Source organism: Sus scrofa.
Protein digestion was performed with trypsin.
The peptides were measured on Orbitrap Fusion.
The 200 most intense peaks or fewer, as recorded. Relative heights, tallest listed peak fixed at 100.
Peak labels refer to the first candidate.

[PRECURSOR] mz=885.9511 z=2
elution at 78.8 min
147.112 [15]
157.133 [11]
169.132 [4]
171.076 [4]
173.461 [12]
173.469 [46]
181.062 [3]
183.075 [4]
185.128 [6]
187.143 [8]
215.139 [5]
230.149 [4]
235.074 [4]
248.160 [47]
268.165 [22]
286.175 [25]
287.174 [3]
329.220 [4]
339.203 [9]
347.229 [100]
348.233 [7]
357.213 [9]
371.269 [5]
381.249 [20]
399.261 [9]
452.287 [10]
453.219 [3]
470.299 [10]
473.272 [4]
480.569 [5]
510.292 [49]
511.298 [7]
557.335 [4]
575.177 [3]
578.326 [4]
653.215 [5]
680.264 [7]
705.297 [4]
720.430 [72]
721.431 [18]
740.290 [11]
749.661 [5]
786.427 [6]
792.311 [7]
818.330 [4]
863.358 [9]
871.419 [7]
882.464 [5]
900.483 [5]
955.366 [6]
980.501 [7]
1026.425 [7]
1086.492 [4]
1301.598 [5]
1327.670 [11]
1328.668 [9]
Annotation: y3+ 347.229 | y6+ 720.430 | y4+ 510.292 | y2+ 248.160 | b3+ 286.175 | b3-H2O+ 268.165 | b4-H2O+ 381.249 | y6+ iso1 721.431 | y1+ 147.112 | a2+ 157.133 | b5+ 470.299 | b5-H2O+ 452.287 | b4+ 399.261 | int. IT-CO 187.143 | y3+ iso1 348.233 | y7+ 871.419 | y4+ iso1 511.298 | b2+ 185.128 | b8+ 786.427 | y11+ 1301.598 | b9+ 900.483 | b9-H2O+ 882.464 | int. IT 215.139 | int. PLYV 473.272 | y3-H2O+ 329.220 | b6+ 557.335 | y2-H2O+ 230.149
Top hit: AITIASQTNC[+47.9847]PLYVTK
Estimated probability: 0.90
Competing matches: -
Calculated monoisotopic mass: 1769.8870 Da | Matched intensity: 69% | Bond coverage: 12 of 15 | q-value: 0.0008 | Residues whose order the peaks leave open: A1-I2, Q7-T8, P11-L12